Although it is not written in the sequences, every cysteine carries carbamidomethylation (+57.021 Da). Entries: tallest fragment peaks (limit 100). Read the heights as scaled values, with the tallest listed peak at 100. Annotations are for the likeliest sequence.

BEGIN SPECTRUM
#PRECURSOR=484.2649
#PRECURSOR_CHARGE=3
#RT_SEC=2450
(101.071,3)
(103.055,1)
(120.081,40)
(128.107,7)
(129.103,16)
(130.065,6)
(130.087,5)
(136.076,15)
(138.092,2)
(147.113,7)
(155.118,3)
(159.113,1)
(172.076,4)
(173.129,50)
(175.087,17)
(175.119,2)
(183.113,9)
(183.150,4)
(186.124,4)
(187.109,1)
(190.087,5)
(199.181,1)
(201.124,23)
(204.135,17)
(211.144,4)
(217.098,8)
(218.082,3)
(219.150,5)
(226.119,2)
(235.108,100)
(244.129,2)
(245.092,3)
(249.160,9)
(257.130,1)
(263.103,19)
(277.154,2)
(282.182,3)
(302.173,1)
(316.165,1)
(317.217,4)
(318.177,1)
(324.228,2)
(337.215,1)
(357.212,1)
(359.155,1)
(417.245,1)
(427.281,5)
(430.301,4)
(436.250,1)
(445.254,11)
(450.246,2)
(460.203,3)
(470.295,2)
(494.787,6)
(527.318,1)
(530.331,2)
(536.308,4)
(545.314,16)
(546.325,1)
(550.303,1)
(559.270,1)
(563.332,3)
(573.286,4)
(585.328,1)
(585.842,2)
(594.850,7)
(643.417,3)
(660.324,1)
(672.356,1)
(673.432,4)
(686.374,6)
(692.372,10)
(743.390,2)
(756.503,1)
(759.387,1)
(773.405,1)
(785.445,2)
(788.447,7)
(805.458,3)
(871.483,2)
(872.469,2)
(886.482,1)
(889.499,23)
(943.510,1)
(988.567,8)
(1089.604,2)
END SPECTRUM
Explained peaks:
m/z 147.11: y1
m/z 204.14: y2
m/z 317.22: y3
m/z 159.11: y3^2
m/z 430.30: y4
m/z 673.43: y6
m/z 337.22: y6^2
m/z 788.45: y7
m/z 889.50: y8
m/z 445.25: y8^2
m/z 988.57: y9
m/z 494.79: y9^2
m/z 1089.60: y10
m/z 545.31: y10^2
m/z 594.85: y11^2
m/z 263.10: b2
m/z 129.10: y1-18
m/z 130.09: y1-17
m/z 186.12: y2-18
m/z 187.11: y2-17
m/z 527.32: y5-18
m/z 871.48: y8-18
m/z 872.47: y8-17
m/z 436.25: y8-18^2
m/z 536.31: y10-18^2
m/z 585.84: y11-18^2
m/z 245.09: b2-18
m/z 559.27: b10-17^2
m/z 235.11: a2
m/z 173.13: int. VT-28
m/z 183.11: int. VT-18
m/z 201.12: int. VT
m/z 244.13: int. DK
m/z 302.17: int. TVT
m/z 357.21: int. KDL
m/z 359.16: int. DKD
m/z 460.20: int. TDKD
m/z 470.30: int. KDLL
m/z 120.08: immonium F
Rank 1: DFVTVTDKDLLGK (confident, 99%)
Calculated mass: 1449.7715 Da
Error: +0.9 ppm
Backbone bonds with an ion: 10 of 12
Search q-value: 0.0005
Order taken from the database: D1-F2, K8-D9

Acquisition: Cleaved with trypsin. Setup: Q Exactive HF, HCD.